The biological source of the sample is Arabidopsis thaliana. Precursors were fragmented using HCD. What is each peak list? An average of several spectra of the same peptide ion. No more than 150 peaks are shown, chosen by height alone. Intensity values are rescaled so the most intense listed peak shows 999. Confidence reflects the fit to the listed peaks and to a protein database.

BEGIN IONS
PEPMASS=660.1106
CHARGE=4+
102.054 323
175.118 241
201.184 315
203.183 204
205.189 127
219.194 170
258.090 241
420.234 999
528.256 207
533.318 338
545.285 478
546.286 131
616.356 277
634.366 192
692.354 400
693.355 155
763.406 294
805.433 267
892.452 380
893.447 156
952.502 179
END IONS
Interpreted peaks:
| m/z | ion |
|---|---|
| 175.118 | y1 |
| 545.285 | y4 |
| 692.354 | y5 |
| 805.433 | y6 |
| 952.502 | y7 |
| 420.234 | b1 |
| 533.318 | b2 |
| 634.366 | b3 |
| 763.406 | b4 |
| 892.452 | b5 |
| 528.256 | y4-NH3 |
| 616.356 | b3-H2O |
| 258.090 | int. PC(+57.02) |
| 102.054 | immonium E |
| 546.286 | y4 M+1 |
| 693.355 | y5 M+1 |
| 893.447 | b5 M+1 |
Leading candidate: (+304.21)-DLTEEFVK(+304.21)DFIFPC(+57.02)LR
Chance of being right: 0.99
Competing matches: none found
Formula: C108[13C]14H189N27[15N]2O33S
Share of listed intensity explained: 87%
Bonds covered: 10 of 15
Stretches of unproven order: F6-D9, P13-L15